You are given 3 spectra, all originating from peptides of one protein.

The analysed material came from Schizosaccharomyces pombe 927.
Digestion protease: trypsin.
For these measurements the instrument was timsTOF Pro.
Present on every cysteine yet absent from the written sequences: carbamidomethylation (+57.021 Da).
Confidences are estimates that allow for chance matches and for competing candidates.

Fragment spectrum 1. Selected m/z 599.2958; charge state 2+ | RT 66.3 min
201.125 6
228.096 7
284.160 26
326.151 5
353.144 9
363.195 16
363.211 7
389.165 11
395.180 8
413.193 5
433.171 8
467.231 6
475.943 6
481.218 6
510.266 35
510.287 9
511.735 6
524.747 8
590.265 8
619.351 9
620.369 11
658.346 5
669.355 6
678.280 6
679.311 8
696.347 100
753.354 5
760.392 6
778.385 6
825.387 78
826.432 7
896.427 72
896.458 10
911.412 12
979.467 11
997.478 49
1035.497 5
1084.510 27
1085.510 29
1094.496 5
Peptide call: LSTAEWFTSR [0.99]
Peak assignments:
363.20,y3
510.27,y4
696.35,y5
825.39,y6
413.19,y6(2+)
896.43,y7
997.48,y8
1084.51,y9
201.13,b2
679.31,y5-NH3
979.47,y8-H2O
284.16,b3-H2O
389.17,internal STAE
1085.51,y9 iso1

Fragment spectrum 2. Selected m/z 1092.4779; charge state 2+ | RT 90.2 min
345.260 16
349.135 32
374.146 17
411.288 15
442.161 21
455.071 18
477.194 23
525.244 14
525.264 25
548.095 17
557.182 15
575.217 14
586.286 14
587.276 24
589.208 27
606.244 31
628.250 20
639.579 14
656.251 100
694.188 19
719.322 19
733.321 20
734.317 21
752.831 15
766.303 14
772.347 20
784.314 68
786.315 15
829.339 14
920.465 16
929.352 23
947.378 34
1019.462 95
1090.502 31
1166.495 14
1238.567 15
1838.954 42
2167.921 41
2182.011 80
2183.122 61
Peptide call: DNDPDVQYFATQALEQTND [0.99]
Peak assignments:
349.14,y3
477.19,y4
606.24,y5
719.32,y6
1019.46,y9
1090.50,y10
442.16,b4
557.18,b5
656.25,b6
784.31,b7
947.38,b8
589.21,y5-NH3
772.35,y7-H2O
766.30,b7-H2O
929.35,b8-H2O

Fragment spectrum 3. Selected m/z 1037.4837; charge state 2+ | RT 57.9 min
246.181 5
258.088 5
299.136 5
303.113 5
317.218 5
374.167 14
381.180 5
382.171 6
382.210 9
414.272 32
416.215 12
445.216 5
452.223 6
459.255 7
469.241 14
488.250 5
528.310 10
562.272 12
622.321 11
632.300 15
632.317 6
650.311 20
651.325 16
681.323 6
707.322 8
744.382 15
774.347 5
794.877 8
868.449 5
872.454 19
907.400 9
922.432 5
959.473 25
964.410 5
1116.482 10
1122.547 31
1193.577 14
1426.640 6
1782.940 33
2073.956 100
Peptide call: ASSAGLYCAAYSQSENPAVK [0.99]
Peak assignments:
246.18,y2
317.22,y3
414.27,y4
528.31,y5
744.38,y7
872.45,y8
959.47,y9
1122.55,y10
1193.58,y11
374.17,b5
650.31,b7
299.14,b4-H2O
469.24,b6-H2O
632.30,b7-H2O
622.32,a7
2073.96,precursor
303.11,internal CAA
382.21,internal NPAV

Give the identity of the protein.
Protein phosphatase PP2A regulatory subunit A (paa1, Q9UT08).

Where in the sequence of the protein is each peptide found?
LSTAEWFTSR (135-144), ASSAGLYCAAYSQSENPAVK (145-164), DNDPDVQYFATQALEQTND (572-590).

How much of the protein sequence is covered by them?
They cover 8% of the protein, 49 of its 590 residues.